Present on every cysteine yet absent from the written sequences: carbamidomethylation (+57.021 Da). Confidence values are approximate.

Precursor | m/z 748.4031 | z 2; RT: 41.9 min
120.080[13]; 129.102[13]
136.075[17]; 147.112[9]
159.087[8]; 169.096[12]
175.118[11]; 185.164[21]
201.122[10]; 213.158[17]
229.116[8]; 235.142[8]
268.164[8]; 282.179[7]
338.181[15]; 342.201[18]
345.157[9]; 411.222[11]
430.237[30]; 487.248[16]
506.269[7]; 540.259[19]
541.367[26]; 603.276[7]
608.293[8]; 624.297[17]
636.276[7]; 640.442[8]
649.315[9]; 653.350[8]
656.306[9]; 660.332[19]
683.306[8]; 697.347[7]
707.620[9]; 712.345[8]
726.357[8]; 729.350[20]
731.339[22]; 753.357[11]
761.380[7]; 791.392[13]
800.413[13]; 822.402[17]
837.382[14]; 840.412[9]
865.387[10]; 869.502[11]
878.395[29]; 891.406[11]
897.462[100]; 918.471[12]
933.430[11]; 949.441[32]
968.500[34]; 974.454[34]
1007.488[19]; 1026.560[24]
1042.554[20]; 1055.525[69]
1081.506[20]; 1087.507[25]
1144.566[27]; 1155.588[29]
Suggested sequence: LVEVSAPFLETYK
Match confidence: confident
Formula: C71H110N14O21; Calculated monoisotopic mass: 1494.7970 Da; Mass error: -3.6 ppm; Matched intensity: 33%; Bond coverage: 10 of 12; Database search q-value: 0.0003; Source protein: Diphthine--ammonia ligase (PPAR00522_LOCUS6450, A0A7S0YD75); Protein positions: 98-110; Measured neutral mass: 1494.792 Da; Order not fixed by the main ion series: L1-V2, T11-Y12
Marked peaks:
- imm(F), 120.08
- y(1)-H2O, 129.10
- imm(Y), 136.08
- y(1), 147.11
- a(2), 185.16
- b(2), 213.16
- b(3), 342.20
- y(3), 411.22
- y(4), 540.26
- y(5), 653.35
- y(6), 800.41
- y(7), 897.46
- y(8), 968.50
- y(9), 1055.53

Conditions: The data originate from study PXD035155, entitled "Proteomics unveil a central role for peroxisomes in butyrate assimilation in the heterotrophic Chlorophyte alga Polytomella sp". Biological source: Polytomella sp. SAG 198.80. The sample: strain: SAG 198.80; material: cells; medium: HAP medium with acetate (1 gC/L); time: exponential growth phase. Enzymatic digestion was performed using trypsin. Measured on Q Exactive HF.